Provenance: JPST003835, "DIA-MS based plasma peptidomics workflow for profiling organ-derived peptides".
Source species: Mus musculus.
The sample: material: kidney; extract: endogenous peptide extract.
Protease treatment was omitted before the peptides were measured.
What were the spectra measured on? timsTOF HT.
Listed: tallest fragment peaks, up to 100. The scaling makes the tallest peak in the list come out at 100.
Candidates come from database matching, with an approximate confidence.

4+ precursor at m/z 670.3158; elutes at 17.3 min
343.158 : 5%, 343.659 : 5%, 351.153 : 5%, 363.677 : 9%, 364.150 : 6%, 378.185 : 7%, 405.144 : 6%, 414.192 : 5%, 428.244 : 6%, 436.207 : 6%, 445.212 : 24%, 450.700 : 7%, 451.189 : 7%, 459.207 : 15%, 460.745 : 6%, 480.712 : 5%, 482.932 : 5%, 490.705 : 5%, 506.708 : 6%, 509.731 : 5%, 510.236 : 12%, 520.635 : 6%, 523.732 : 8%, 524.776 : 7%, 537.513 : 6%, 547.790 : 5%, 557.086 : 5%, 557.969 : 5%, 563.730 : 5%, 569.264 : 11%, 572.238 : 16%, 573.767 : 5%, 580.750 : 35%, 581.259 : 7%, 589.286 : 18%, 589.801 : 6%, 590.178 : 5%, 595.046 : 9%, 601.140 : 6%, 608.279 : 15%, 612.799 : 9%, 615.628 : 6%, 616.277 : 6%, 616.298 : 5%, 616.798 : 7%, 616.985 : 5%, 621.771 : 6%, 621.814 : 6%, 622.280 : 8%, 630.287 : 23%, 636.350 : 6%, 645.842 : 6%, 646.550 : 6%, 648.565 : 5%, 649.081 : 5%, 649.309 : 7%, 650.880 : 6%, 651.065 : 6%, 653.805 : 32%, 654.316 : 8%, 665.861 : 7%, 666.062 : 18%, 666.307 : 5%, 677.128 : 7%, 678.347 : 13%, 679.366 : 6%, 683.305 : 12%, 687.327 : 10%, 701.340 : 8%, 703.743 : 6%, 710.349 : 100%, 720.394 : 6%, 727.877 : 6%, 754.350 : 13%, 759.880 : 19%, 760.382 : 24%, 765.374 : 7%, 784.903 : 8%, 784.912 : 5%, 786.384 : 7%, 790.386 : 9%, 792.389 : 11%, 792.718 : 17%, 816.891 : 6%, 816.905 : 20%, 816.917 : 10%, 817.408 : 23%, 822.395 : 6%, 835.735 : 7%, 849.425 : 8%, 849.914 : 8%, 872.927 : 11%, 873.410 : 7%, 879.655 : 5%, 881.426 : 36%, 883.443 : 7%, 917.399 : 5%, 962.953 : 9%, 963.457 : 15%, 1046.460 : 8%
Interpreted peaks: 710.35 is y12^2 | 881.43 is y15^2 | 580.75 is b10^2 | 653.81 is y11^2 | 760.38 is y13^2 iso1 | 630.29 is b11^2 | 817.41 is y14^2 iso1 | 816.91 is y14^2 | 759.88 is y13^2 | 589.29 is y10^2 | 666.06 is precursor-17^4 | 792.72 is y20^3 iso1 | 572.24 is b10-17^2 | 459.21 is b8^2 | 963.46 is y16^2 iso1 | 678.35 is y12-64^2 | 754.35 is b7 | 683.31 is b6 | 569.26 is b5 | 872.93 is y15-17^2 | 792.39 is y20^3 | 962.95 is y16^2 | 523.73 is b9^2 | 784.90 is y14-64^2 | 701.34 is y12-18^2 | 654.32 is precursor-64^4 | 1046.46 is b9 | 849.43 is y15-64^2 | 450.70 is b8-17^2 | 451.19 is y4 | 436.21 is y11^3 | 364.15 is y3 | 621.77 is b11-17^2 | 917.40 is b8 | 666.31 is precursor-17^4 iso1
Rank 1: SSEHKNAYENVLEEEGRVRSTPM(+15.99) (98%)
Mods: oxidation on M23; Formula: C110H176N34O42S; Precursor error: -2.3 ppm; Intensity explained: 57%; Backbone bonds with an ion: 12 of 22; Source protein: PDZK1-interacting protein 1 (Pdzk1ip1, Q9CQH0); Residues: 92-114; Residues whose order the peaks leave open: S1-E3, H4-K5, E14-R19, T21-M23